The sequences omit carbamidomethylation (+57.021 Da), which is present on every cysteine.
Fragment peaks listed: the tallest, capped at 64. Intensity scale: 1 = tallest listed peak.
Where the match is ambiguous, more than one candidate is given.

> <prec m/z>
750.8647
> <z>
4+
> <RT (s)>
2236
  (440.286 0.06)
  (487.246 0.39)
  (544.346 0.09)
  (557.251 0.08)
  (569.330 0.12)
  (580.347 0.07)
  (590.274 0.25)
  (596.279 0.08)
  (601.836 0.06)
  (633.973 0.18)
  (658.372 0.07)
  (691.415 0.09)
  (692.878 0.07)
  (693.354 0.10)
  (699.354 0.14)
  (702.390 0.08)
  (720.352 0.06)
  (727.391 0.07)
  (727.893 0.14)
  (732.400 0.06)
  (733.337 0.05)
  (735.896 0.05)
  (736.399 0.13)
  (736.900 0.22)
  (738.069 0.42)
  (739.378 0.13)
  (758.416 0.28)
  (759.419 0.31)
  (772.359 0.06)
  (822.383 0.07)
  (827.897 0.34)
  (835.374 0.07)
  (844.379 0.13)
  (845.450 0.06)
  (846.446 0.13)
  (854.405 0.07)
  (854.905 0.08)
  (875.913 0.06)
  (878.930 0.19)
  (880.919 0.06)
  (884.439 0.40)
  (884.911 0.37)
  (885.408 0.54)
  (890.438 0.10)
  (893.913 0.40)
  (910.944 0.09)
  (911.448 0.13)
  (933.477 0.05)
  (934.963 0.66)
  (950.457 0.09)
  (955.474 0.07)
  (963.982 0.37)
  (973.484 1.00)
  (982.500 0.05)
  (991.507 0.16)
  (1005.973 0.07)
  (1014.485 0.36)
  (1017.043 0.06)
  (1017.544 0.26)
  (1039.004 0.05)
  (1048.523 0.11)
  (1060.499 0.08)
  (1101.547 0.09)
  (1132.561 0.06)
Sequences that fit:
#1 NNAGTGHAALCELNYTVLQPDGSIDIEK, 60%
Precursor neutral mass: 2999.430 Da
Peak identities: y9 973.484, y9^2+ 487.246, y10 1101.547, b16^2+ 844.379, b17^2+ 893.913, b18^2+ 950.457, b19^2+ 1014.485, y9-H2O 955.474, b16-H2O^2+ 835.374, b17-H2O^2+ 884.911, b17-NH3^2+ 885.408, b19-NH3^2+ 1005.973

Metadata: Sample origin: Staphylococcus aureus. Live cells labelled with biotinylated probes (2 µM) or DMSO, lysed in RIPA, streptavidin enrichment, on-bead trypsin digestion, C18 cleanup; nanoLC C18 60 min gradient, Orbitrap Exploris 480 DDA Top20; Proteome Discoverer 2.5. Conditions of this sample: strain: USA300 JE2; material: cells; medium: tryptic soy agar with 100 mM MgCl2; time: 24 h growth; extract: streptavidin enrichment of probe-labelled proteins. Digested with trypsin. Dissociation method: CID.